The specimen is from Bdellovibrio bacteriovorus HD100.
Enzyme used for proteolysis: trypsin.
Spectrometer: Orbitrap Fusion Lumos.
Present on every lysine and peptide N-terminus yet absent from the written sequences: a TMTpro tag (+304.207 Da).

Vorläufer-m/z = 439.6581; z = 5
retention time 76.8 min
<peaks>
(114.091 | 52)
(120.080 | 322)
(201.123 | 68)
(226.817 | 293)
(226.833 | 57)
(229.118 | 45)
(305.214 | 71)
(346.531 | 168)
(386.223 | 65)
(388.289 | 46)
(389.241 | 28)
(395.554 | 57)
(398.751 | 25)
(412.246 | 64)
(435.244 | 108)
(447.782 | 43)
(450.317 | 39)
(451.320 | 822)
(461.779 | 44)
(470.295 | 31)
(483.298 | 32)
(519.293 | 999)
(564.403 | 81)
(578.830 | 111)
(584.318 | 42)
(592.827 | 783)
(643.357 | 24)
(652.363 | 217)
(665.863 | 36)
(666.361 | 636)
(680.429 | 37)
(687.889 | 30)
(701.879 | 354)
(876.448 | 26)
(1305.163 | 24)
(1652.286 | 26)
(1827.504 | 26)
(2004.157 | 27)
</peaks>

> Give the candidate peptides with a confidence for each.
RPQHVDFFALDLK [99%]

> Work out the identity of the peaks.
120.080 [imm(F)], 201.123 [internal LD-CO], 229.118 [internal LD], 305.214 [whole tag], 346.531 [b6+++], 395.554 [b7+++], 412.246 [b4++], 451.320 [y1+], 461.779 [b5++], 519.293 [b6++], 564.403 [y2+], 584.318 [b7-NH3++], 592.827 [b7++], 666.361 [b8++], 701.879 [b9++]

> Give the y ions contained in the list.
y1 and y2.

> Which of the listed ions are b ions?
b4, b5, b6, b7, b8 and b9.

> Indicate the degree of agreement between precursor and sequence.
Against the calculated m/z of 439.6584, the error is -0.7 ppm.

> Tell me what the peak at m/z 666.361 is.
The peak at m/z 666.361 comes from b8++, that is, the first 8 residues (RPQHVDFF), charge 2+.